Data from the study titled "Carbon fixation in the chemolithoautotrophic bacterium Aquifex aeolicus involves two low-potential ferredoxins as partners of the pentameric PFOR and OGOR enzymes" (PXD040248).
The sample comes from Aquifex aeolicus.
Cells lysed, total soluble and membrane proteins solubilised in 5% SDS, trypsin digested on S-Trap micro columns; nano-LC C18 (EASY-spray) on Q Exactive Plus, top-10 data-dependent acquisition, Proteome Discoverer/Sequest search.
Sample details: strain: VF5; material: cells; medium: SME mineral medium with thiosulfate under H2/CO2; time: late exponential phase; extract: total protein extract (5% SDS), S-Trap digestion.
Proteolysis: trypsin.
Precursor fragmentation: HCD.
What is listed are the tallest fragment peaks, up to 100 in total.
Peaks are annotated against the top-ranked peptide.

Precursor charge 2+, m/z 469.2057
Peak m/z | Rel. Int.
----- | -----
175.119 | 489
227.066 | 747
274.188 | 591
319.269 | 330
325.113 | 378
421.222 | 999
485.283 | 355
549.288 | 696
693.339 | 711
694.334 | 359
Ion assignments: y1 +R at 175.119; y2 +V at 274.188; y3 +M[+15.9949] at 421.222; y4 +Q at 549.288; y6 +GS at 693.339; y4-CH4SO at 485.283; b2-H2O at 227.066
Best hit: EDGSQM[+15.9949]VR
Reliability: 0.99
Modified residues: oxidation on M6 | Elemental formula: C35H60N12O16S | Share of listed intensity explained: 81% | Peptide ends: one end was not made by the enzyme | Stretches of unproven order: E1-D2, G3-S4